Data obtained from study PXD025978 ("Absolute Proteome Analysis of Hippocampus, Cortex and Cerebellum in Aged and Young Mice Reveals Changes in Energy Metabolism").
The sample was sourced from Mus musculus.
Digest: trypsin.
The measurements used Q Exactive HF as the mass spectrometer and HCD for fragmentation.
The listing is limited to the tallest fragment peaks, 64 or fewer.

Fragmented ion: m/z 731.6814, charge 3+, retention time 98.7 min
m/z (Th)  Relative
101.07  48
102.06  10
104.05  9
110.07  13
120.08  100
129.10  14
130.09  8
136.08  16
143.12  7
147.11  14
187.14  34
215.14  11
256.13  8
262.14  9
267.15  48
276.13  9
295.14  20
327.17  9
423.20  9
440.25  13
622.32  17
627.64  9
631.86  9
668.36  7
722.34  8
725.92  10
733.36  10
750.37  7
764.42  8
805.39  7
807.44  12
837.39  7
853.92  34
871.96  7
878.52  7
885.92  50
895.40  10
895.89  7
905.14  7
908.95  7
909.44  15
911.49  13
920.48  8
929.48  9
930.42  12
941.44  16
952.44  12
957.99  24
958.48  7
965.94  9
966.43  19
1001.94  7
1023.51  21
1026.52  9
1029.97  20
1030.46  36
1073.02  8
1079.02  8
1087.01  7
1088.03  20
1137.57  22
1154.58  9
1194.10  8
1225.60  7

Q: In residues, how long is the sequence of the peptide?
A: Residues: 17.

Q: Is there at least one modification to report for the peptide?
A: Yes, the peptide carries oxidation on M7.

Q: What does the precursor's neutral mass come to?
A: 2192.022 Da, found by subtracting 1.00728 from the m/z and multiplying the difference by 3.

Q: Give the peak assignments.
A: 147.11 -> y1, 764.42 -> y5, 911.49 -> y6, 1026.52 -> y7, 1154.58 -> y8, 1225.60 -> y9, 722.34 -> y11^2+, 837.39 -> y13^2+, 885.92 -> y14^2+, 295.14 -> b2, 423.20 -> b3, 129.10 -> y1-H2O, 130.09 -> y1-NH3, 805.39 -> y13-CH4SO^2+, 853.92 -> y14-CH4SO^2+, 941.44 -> y15-NH3^2+, 267.15 -> a2, 327.17 -> internal-QPT, 101.07 -> imm(Q), 102.06 -> imm(E), 104.05 -> imm(M), 120.08 -> imm(F)

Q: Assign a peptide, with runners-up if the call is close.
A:
- FFQPTEM[Oxidation]AAQDFFQRWK (85%)
- FFQPTEMASQDFFQRWK (15%)
Different peptides fit this precursor.

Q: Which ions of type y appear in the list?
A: y1, y5, y6, y7, y8, y9, y11, y13 and y14.

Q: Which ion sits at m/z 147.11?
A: Ion: y1. m/z: 147.11. Corresponds to the last residue (K), charge 1+.